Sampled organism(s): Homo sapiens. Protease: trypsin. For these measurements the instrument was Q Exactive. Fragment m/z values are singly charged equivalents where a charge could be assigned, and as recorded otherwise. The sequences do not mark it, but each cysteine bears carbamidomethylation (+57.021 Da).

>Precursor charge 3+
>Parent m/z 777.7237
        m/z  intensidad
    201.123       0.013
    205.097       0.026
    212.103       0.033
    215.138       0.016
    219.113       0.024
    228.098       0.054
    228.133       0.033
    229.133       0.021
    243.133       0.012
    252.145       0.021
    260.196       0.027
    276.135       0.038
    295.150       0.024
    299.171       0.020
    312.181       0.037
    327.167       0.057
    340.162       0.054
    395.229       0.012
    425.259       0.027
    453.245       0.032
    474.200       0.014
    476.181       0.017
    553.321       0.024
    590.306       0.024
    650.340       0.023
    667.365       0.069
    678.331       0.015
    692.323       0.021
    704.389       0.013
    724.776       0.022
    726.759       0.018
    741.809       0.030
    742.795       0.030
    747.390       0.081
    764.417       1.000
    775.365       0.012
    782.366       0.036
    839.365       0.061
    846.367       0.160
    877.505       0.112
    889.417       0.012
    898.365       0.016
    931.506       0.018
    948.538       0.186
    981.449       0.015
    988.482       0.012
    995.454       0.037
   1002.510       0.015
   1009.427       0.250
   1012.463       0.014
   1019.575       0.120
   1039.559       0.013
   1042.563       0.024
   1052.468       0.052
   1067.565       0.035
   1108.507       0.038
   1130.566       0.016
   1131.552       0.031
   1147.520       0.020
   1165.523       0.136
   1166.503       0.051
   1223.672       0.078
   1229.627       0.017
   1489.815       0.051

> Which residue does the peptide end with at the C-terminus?
Arginine [R].

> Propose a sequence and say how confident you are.
[+42.0106]-AGGVM[+15.9949]DKEYVGFAALPNQLHR
Chance of being right: 0.99

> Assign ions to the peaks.
internal GF 205.097; internal PN 212.103; internal FA 219.113; b_3+ 228.098; internal GFA 276.135; y_2-NH3+ 295.150; a_4+ 299.171; y_2+ 312.181; b_4+ 327.167; internal PNQ 340.162; y_3+ 425.259; internal LPNQ 453.245; b_5+ 474.200; y_4+ 553.321; internal PNQLH 590.306; y_5-NH3+ 650.340; y_5+ 667.365; b_13++ 692.323; y_6-NH3+ 747.390; y_6+ 764.417; b_15-H2O++ 775.365; b_8-CH4SO+ 782.366; b_8+ 846.367; y_7+ 877.505; y_8-NH3+ 931.506; y_8+ 948.538; b_9+ 1009.427; y_9+ 1019.575; b_10+ 1108.507; b_11-H2O+ 1147.520; b_11+ 1165.523; y_11+ 1223.672

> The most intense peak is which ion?
That's y_6+ at m/z 764.417, in other words the last 6 residues (PNQLHR), charge 1+.